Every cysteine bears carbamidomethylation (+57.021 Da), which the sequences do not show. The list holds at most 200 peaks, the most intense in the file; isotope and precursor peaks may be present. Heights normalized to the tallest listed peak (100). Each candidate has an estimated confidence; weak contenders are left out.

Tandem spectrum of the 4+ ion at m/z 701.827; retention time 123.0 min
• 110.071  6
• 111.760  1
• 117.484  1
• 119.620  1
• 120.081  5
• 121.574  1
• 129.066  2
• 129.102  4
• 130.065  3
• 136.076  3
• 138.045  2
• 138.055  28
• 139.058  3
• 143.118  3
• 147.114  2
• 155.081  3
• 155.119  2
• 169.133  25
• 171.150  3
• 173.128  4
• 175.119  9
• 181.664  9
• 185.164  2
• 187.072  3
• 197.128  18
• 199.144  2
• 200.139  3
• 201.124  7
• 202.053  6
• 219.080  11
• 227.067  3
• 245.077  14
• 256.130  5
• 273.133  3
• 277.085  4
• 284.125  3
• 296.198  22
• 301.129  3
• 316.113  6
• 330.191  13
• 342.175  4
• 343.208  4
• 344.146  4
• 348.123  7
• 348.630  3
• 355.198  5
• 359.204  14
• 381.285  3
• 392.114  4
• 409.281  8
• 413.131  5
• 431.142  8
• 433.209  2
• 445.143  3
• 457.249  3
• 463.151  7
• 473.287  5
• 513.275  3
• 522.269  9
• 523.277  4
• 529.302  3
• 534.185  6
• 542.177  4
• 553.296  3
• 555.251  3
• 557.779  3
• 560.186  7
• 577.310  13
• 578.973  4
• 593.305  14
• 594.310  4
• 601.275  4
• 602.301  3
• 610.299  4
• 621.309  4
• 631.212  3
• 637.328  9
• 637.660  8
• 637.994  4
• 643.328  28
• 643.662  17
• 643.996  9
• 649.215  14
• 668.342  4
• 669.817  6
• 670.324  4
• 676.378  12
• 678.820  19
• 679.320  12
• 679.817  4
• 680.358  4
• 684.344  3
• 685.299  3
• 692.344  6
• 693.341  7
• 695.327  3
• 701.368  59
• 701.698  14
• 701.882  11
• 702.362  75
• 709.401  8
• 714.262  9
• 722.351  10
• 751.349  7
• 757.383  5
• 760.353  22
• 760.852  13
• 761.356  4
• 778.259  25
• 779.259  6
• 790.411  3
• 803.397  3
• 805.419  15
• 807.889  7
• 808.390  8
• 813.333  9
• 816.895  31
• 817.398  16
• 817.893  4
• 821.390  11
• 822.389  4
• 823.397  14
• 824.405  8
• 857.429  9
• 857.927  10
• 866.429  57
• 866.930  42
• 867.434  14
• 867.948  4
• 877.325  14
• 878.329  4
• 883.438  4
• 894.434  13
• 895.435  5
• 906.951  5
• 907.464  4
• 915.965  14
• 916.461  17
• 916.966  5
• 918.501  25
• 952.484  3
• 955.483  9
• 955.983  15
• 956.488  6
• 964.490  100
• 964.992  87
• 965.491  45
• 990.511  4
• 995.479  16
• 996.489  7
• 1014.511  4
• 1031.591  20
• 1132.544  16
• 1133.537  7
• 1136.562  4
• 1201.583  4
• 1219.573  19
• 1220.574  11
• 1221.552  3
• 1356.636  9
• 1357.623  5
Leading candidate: AM(ox)EDADEVPVVIYHSHTATEAYPSR
Estimated confidence: 0.99
Other possibilities: none
PTMs: oxidation on M2; Calculated mass: 2803.2759 Da; Share of listed intensity explained: 67%; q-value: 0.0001; Order not fixed by the main ion series: A1-M2, P23-S24
Explained peaks: 964.490 [y17²⁺] | 964.992 [y17²⁺ 13C] | 866.429 [y15²⁺] | 965.491 [y17²⁺ 13C2] | 866.930 [y15²⁺ 13C] | 816.895 [y14²⁺] | 643.328 [y17³⁺] | 778.259 [b7] | 169.133 [internal-VP-CO] | 296.198 [internal-VPV] | 760.353 [y13²⁺] | 1219.573 [y11] | 678.820 [y12²⁺] | 197.128 [internal-VP] | 643.662 [y17³⁺ 13C] | 916.461 [y16²⁺ 13C] | 995.479 [y9] | 1132.544 [y10] | 817.398 [y14²⁺ 13C] | 955.983 [y17-NH3²⁺] | 245.077 [internal-ED] | 359.204 [y3] | 867.434 [y15²⁺ 13C2] | 877.325 [b8] | 649.215 [b6] | 593.305 [y5] | 823.397 [y7] | 915.965 [y16²⁺] | 760.852 [y13²⁺ 13C] | 894.434 [y8] | 679.320 [y12²⁺ 13C] | 1220.574 [y11 13C] | 219.080 [b2] | 722.351 [y6] | 857.927 [y15-H2O²⁺ 13C] | 175.119 [y1] | 857.429 [y15-H2O²⁺] | 522.269 [y4] | 714.262 [b7-CH4SO] | 955.483 [y17-H2O²⁺] | 643.996 [y17³⁺ 13C2] | 813.333 [b8-CH4SO] | 1356.636 [y12] | 824.405 [y7 13C] | 709.401 [internal-PVVIYH] | 431.142 [internal-EDAD] | 409.281 [internal-PVVI] | 808.390 [y14-H2O²⁺ 13C] | 807.889 [y14-H2O²⁺] | 463.151 [b4] | 1133.537 [y10 13C] | 751.349 [y13-H2O²⁺] | 348.123 [b3] | 996.489 [y9 13C] | 534.185 [b5] | 779.259 [b7 13C] | 669.817 [y12-H2O²⁺] | 956.488 [y17-NH3²⁺ 13C] | 110.071 [H immonium] | 316.113 [internal-EDA] | 895.435 [y8 13C] | 916.966 [y16²⁺ 13C2] | 906.951 [y16-H2O²⁺] | 342.175 [y3-NH3] | 344.146 [internal-DEV] | 594.310 [y5 13C] | 679.817 [y12²⁺ 13C2] | 277.085 [internal-M(ox)E] | 817.893 [y14²⁺ 13C2] | 670.324 [y12-H2O²⁺ 13C] | 523.277 [y4 13C] | 878.329 [b8 13C] | 761.356 [y13²⁺ 13C2] | 392.114 [internal-M(ox)ED] | 631.212 [b6-H2O] | 136.076 [Y immonium] | 284.125 [b3-CH4SO] | 227.067 [internal-ED-H2O] | 155.081 [b2-CH4SO] | 187.072 [internal-DA] | 445.143 [b4-H2O] | 273.133 [internal-YH-CO] | 301.129 [internal-YH] | 171.150 [internal-VV-CO] | 199.144 [internal-VV]
Probable co-eluting peptide: TATVLLEVPFSAR, charge 2, m/z 702.40; its peaks: 577.310 [y5] | 676.378 [y6] | 805.419 [y7] | 918.501 [y8] | 1031.591 [y9]

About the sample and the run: The biological source of the sample is Mycobacterium tuberculosis H37Rv. Digestion enzyme: trypsin. MS instrument: Orbitrap Eclipse.